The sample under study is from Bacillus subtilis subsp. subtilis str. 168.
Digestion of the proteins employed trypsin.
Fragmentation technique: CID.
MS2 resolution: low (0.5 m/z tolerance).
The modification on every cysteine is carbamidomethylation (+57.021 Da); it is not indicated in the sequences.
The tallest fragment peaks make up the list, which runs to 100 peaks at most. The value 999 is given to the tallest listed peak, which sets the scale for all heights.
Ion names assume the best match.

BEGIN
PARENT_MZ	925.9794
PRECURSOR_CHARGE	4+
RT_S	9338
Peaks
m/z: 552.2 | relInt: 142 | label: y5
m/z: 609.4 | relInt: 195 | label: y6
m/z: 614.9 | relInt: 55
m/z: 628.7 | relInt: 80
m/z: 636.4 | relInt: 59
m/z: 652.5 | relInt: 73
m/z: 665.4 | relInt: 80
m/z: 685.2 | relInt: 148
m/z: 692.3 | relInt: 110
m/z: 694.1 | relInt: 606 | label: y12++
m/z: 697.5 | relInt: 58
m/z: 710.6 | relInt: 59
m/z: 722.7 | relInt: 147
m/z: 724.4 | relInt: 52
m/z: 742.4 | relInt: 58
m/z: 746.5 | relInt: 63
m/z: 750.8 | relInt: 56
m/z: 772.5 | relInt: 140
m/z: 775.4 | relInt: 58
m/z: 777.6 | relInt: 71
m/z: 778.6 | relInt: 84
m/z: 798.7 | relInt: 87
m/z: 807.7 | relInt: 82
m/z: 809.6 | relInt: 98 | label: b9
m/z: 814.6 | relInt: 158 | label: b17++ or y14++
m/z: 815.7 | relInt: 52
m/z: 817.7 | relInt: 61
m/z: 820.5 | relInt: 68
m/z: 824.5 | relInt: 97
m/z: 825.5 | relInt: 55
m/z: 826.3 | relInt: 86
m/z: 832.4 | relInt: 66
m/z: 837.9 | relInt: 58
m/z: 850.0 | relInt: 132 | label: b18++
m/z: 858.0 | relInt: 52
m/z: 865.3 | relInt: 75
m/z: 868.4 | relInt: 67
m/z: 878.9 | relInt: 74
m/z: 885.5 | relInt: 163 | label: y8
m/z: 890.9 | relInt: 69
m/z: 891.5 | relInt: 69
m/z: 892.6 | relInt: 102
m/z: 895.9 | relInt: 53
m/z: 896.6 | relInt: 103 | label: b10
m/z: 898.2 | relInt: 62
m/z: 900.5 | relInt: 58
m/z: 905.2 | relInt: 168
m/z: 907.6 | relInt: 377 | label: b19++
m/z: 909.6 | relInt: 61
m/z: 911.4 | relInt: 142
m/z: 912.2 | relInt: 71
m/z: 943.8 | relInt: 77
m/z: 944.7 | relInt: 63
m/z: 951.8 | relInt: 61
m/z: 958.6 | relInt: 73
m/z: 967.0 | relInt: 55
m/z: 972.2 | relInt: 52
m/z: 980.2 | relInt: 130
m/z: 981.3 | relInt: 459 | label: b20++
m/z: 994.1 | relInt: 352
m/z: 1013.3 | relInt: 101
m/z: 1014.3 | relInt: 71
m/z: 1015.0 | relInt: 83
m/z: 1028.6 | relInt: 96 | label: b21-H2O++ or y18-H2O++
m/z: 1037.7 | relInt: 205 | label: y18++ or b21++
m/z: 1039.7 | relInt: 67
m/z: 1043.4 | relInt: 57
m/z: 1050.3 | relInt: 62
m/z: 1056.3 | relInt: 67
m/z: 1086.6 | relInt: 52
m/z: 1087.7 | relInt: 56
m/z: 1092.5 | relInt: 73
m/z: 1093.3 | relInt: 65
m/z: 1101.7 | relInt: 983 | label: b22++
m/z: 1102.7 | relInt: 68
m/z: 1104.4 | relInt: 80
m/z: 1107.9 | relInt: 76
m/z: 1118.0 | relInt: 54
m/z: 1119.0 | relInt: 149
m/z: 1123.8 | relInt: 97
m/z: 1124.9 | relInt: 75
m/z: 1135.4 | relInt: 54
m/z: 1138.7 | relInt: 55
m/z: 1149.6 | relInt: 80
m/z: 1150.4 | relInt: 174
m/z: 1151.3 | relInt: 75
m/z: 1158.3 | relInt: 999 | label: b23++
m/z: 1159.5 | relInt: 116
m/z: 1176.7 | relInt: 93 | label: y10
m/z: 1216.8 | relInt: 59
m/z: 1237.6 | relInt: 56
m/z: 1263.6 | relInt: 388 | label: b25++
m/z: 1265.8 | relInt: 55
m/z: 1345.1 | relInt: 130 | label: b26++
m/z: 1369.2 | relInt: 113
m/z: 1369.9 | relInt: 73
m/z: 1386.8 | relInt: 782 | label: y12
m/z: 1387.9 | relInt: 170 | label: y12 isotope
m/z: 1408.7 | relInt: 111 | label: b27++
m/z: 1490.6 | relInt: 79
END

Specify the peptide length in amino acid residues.
The peptide has 35 residues.

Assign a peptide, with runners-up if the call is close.
LGANAILGVSMACARAAADFLQIPLYQYLGGFNSK - 0.99

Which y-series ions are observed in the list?
y5, y6, y8, y10 and y12.

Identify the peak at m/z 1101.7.
The ion observed at m/z 1101.7 is b22++. It represents the first 22 residues (LGANAILGVSMACARAAADFLQ), charge 2+.

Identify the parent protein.
Enolase (eno, P37869), residues 106 to 140.